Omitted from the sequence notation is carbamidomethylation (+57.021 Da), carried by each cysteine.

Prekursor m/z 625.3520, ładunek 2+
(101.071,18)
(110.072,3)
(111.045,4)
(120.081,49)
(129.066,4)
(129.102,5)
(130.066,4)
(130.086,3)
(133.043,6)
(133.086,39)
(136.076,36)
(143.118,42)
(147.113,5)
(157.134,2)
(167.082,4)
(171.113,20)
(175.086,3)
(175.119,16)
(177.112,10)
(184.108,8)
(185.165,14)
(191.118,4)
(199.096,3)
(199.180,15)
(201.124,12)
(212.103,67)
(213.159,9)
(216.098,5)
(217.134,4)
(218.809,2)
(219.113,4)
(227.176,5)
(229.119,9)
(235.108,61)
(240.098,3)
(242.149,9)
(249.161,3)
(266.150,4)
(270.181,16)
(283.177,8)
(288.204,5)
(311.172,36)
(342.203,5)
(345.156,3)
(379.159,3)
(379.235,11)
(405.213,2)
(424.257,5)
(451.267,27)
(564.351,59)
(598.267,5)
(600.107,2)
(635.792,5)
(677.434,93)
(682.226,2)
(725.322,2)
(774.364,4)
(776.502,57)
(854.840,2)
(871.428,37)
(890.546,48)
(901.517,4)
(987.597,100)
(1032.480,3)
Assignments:
  120.081 immonium F
  136.076 immonium Y
  175.119 y1
  184.108 internal PN-CO
  185.165 internal VL-CO
  199.180 internal LI-CO
  212.103 internal PN
  213.159 internal VL
  227.176 internal LI
  235.108 a2
  288.204 y2
  311.172 internal PNV
  424.257 internal PNVL
  451.267 y3
  564.351 y4
  677.434 y5
  776.502 y6
  890.546 y7
  987.597 y8
Sequences that fit:
1) DFPNVLIYLR - secure, 99%
Modifications: none; Theoretical neutral mass: 1248.6867 Da; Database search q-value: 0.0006; Observed mass: 1248.689 Da; Order not shown by the fragments: D1-F2

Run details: Source species: Trypanosoma brucei. Experimental condition: material: cells; time: bloodstream form. Digestion of the proteins employed trypsin. What were the spectra measured on? Q Exactive. Peaks come from MaxQuant's processed lists, in which most multiply charged fragments are given as 1+.